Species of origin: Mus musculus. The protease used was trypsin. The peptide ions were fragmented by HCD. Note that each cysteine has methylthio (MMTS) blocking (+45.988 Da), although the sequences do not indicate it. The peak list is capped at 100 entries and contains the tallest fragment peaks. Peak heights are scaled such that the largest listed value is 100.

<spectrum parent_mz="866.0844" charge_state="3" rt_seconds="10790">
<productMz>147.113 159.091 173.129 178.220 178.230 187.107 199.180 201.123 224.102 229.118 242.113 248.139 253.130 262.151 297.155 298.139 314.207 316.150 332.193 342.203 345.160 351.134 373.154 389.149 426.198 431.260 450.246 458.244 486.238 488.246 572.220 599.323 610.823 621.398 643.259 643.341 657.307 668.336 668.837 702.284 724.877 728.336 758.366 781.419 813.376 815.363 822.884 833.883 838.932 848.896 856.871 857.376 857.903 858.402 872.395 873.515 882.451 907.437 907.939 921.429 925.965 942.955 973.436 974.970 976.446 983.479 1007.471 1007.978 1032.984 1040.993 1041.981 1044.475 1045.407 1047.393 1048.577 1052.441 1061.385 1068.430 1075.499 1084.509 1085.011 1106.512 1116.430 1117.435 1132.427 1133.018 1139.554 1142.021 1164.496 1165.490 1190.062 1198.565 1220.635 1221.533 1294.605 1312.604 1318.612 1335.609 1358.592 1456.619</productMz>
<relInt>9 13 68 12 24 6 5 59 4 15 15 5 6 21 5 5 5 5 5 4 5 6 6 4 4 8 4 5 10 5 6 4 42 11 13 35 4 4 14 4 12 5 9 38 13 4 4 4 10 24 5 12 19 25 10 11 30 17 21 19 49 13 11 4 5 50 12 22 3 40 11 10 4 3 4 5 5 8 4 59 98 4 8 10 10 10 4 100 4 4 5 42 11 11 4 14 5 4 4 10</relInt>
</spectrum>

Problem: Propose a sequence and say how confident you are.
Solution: SLLDSDDSSDLLDFALSASRPESR, probability 99%

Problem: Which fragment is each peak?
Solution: {"173.13": "a2", "201.12": "b2", "229.12": "internal LD", "262.15": "y2", "298.14": "internal LDS-H2O", "314.21": "b3", "316.15": "internal LDS", "342.20": "internal LLD", "488.25": "y4", "610.82": "y11²⁺", "668.34": "y12²⁺", "724.88": "y13²⁺", "781.42": "y14²⁺", "838.93": "y15²⁺", "882.45": "y16²⁺", "925.97": "y17²⁺", "974.97": "y18-NH3²⁺", "983.48": "y18²⁺", "1040.99": "y19²⁺", "1075.50": "y20-H2O²⁺", "1084.51": "y20²⁺", "1085.01": "y20²⁺ iso1", "1133.02": "y21-H2O²⁺", "1142.02": "y21²⁺", "1198.57": "y22²⁺", "1220.64": "y11", "1358.59": "b13-H2O"}

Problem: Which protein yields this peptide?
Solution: Transcription factor Gibbin (Ahdc1, Q6PAL7), residues 838 to 861.

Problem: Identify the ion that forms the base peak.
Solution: m/z 1142.021 is identified as y21²⁺, representing the last 21 residues (DSDDSSDLLDFALSASRPESR), charge 2+.

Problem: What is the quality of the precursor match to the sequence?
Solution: Since the calculated m/z is 866.0839, the error works out to +0.5 ppm.

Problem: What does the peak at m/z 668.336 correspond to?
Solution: The identity of the m/z 668.336 peak is y12²⁺: the last 12 residues (DFALSASRPESR), charge 2+.